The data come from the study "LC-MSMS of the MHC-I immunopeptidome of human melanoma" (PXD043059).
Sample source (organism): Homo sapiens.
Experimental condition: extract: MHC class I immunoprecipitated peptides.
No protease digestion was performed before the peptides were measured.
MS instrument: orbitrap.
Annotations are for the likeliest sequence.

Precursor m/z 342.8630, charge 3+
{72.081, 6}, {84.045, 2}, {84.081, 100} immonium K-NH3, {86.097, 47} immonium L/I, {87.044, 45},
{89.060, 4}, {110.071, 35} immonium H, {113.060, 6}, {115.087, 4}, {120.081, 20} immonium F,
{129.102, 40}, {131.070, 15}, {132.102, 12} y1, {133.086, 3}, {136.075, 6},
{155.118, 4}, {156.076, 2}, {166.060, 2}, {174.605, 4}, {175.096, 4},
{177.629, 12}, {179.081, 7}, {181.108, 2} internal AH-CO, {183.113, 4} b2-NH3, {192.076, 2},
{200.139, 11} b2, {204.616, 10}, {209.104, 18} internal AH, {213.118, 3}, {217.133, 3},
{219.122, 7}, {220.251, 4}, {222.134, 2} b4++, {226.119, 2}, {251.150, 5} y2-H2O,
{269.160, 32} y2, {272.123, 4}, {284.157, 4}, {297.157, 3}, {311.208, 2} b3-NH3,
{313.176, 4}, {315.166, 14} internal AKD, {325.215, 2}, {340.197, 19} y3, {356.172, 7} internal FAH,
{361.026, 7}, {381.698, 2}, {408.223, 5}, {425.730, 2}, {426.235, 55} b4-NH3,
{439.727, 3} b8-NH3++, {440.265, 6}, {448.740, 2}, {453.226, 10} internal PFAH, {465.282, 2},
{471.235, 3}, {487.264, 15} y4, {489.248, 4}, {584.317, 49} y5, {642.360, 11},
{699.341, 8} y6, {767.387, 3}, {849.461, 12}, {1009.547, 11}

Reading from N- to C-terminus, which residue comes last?
Leucine or isoleucine (L/I)

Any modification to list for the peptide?
No, nothing to report.

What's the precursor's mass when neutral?
Taking the proton mass 1.00728 off the m/z and then multiplying by 3 gives 1025.567 Da.

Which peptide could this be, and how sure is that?
KAKDPFAHL
Est. probability: 99%
Not ruled out: none

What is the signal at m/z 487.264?
Peak at m/z 487.264, assigned y4: the last 4 residues (FAHL), charge 1+.

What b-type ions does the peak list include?
b2 and b4.

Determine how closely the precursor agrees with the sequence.
Calc. m/z 342.8625, error +1.3 ppm.